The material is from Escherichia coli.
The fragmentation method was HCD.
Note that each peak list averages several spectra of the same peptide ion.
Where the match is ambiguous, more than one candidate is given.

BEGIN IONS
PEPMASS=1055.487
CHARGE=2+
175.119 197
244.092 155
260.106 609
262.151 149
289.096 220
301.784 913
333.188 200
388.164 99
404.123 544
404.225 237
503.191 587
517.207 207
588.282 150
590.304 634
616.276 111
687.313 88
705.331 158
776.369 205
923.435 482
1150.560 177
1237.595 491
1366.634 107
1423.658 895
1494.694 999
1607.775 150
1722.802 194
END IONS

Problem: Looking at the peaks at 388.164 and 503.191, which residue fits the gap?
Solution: Spacing 115.027 -> aspartate (D), residue mass 115.027.

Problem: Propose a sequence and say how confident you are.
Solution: VC[Carbamidomethyl]QDIAGESNIFADWAASR
Match confidence: 99%
Competing matches: n/a

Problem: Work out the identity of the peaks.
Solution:
mz,ion
1494.694,y14
1423.658,y13
590.304,y5
260.106,b2
503.191,b4
404.123,int C[Carbamidomethyl]QD
1237.595,y11
923.435,y8
404.225,y4
289.096,int C[Carbamidomethyl]Q
517.207,int C[Carbamidomethyl]QDI
776.369,y7
333.188,y3
175.119,y1
1722.802,y16
1150.560,y10
705.331,y6
244.092,int QD
588.282,a5
1607.775,y15
262.151,y2
616.276,b5
1366.634,y12
388.164,b3
687.313,b6

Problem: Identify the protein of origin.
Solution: Protein TraH (traH, P15069), residues 173 to 191.

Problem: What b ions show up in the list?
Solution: b2, b3, b4, b5 and b6.

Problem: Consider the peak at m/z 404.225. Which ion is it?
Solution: The m/z 404.225 peak is y4, meaning the last 4 residues (AASR), charge 1+.

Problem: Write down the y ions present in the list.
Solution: y1, y2, y3, y4, y5, y6, y7, y8, y10, y11, y12, y13, y14, y15 and y16.